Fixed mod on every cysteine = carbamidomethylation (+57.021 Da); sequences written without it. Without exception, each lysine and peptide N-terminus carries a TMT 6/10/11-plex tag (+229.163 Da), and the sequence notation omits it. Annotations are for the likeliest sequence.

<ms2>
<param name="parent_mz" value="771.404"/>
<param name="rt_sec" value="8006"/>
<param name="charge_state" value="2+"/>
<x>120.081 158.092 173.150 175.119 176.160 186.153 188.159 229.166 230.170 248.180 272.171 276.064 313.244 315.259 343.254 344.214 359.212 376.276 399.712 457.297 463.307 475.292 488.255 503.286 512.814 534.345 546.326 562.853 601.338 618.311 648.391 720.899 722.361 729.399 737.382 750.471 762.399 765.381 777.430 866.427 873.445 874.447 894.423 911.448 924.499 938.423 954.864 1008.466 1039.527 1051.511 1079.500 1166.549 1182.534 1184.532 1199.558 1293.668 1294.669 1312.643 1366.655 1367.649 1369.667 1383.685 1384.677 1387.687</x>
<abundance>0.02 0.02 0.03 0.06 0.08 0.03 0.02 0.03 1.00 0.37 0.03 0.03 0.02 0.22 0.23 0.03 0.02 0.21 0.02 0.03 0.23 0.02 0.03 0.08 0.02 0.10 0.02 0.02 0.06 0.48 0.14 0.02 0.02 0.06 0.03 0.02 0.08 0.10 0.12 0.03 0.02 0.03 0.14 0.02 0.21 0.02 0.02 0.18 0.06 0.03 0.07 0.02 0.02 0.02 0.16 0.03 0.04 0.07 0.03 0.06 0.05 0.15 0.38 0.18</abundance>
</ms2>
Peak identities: 376.276 y1, 463.307 y2, 534.345 y3, 648.391 y4, 777.430 y5, 924.499 y6, 1039.527 y7, 1199.558 y8, 343.254 b1, 503.286 b2, 618.311 b3, 765.381 b4, 894.423 b5, 1008.466 b6, 1079.500 b7, 1182.534 y8-NH3, 315.259 a1, 475.292 a2, 737.382 a4, 866.427 a5, 1051.511 a7, 762.399 precursor-H2O²⁺, 276.064 internal CD, 120.081 immonium F, 230.170 tag ion
Rank 1: ICDFENASK
ID confidence: 99%
Lower-ranked matches: none found
Elemental formula: C61[13C]8H110N14[15N]2O21S; Monoisotopic mass: 1540.7961 Da; Explained intensity: 64%; Backbone bonds with an ion: 8 of 8; Source protein: Peroxisomal multifunctional enzyme type 2 (HSD17B4, P51659); Position in protein: 276-284; Measured neutral mass: 1540.793 Da

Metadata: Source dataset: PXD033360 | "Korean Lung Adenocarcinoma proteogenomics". Species sampled: Homo sapiens. The sample: material: lung tissue; clinical group: never-smoker lung adenocarcinoma without EGFR or ALK alteration; extract: tryptic peptides, high-pH reversed-phase fraction, global proteome; fraction: 16. For digestion, trypsin was used. Spectra from Q Exactive, fragmentation method HCD.